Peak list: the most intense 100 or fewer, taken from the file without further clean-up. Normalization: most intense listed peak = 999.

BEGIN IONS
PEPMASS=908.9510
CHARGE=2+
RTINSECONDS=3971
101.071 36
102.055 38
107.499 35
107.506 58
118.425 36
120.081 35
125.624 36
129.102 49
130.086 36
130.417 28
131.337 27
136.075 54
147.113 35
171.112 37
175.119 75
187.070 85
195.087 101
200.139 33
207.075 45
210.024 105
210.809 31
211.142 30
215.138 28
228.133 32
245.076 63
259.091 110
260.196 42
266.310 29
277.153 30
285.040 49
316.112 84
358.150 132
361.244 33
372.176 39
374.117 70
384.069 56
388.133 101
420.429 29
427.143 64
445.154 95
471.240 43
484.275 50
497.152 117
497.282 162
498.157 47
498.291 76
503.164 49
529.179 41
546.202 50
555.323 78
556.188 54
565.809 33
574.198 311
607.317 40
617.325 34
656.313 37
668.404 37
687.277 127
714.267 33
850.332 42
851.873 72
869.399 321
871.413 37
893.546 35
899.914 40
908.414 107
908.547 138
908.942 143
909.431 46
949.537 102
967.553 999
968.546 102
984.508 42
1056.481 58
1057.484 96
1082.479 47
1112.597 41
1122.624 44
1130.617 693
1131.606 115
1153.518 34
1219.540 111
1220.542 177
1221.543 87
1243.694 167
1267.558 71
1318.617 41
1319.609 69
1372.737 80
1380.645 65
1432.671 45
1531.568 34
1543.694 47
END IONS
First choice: ADEEEIYPTTLGHTIK, probability 0.99
Monoisotopic mass: 1815.8891 Da; Precursor error: -0.9 ppm; Bonds covered: 12 of 15; Neutral mass: 1815.887 Da
Explained peaks:
102.055 → immonium E
129.102 → y1-H2O
130.086 → y1-NH3
136.075 → immonium Y
147.113 → y1
171.112 → internal-LG
187.070 → b2
195.087 → internal-GH
215.138 → internal-TL
245.076 → internal-DE
259.091 → internal-EE
260.196 → y2
277.153 → internal-IY
316.112 → b3
361.244 → y3
372.176 → internal-EEI
374.117 → internal-DEE
388.133 → internal-EEE
427.143 → b4-H2O
445.154 → b4
484.275 → y9²⁺
546.202 → a5
555.323 → y5
556.188 → b5-H2O
565.809 → y10²⁺
574.198 → b5
607.317 → internal-PTTLGH
668.404 → y6
687.277 → b6
850.332 → b7
908.942 → precursor²⁺
949.537 → y9-H2O
967.553 → y9
1112.597 → y10-H2O
1130.617 → y10
1243.694 → y11
1319.609 → b12
1372.737 → y12

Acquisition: Origin (species): Marchantia polymorpha. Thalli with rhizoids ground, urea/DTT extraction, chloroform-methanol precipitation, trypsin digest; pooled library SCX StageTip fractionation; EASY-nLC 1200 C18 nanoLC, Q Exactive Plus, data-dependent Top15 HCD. Conditions of this sample: run type: fraction series; material: thallus with rhizoids; pooled conditions: Tak-1, Tak-2, Mpfer-1, Mpmri-1; extract: strong cation exchange fractionation; fraction: SCX fraction 5. Digestion enzyme: trypsin. Fragmentation: HCD; instrument: Q Exactive Plus.